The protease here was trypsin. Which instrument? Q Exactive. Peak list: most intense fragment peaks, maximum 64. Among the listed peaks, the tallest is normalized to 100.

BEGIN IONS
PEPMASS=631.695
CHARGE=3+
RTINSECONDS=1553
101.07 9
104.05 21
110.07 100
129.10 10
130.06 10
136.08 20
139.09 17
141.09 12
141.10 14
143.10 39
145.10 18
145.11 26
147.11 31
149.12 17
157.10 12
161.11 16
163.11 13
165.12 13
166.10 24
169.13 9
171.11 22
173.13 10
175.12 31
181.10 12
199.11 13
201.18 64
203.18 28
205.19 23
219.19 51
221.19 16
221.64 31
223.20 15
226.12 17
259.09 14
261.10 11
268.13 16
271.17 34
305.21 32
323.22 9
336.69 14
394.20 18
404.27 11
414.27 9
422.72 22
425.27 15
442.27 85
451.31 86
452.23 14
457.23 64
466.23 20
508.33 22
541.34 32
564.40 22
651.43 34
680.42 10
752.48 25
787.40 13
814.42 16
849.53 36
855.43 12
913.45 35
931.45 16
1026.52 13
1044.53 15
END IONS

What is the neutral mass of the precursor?
Result 1892.063 Da; calc: (m/z − 1.00728) × 3.

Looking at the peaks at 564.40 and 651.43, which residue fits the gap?
The spacing comes out at 87.03. That corresponds to serine (S), residue mass 87.03.

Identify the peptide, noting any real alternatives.
[+304.2054]-HVMDGSLPTSLK[+304.2054] (prob. 99%)

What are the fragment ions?
104.05 imm. M, 110.07 imm. H, 171.11 int. PT-CO, 181.10 int. PT-H2O, 199.11 int. PT, 221.64 b1++, 271.17 b2++, 305.21 tag ion, 336.69 b3++, 394.20 b4++, 414.27 a1+, 422.72 b5++, 425.27 y5++, 442.27 b1+, 451.31 y1+, 457.23 b6-H2O++, 466.23 b6++, 541.34 b2+, 564.40 y2+, 651.43 y3+, 752.48 y4+, 787.40 b4+, 849.53 y5+, 913.45 b6-H2O+, 931.45 b6+, 1026.52 b7-H2O+, 1044.53 b7+

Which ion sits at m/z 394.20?
m/z 394.20 corresponds to b4++, i.e. the first 4 residues (HVMD), charge 2+.

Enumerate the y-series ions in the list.
y1, y2, y3, y4 and y5.

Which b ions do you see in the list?
b1, b2, b3, b4, b5, b6 and b7.

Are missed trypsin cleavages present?
Zero missed sites.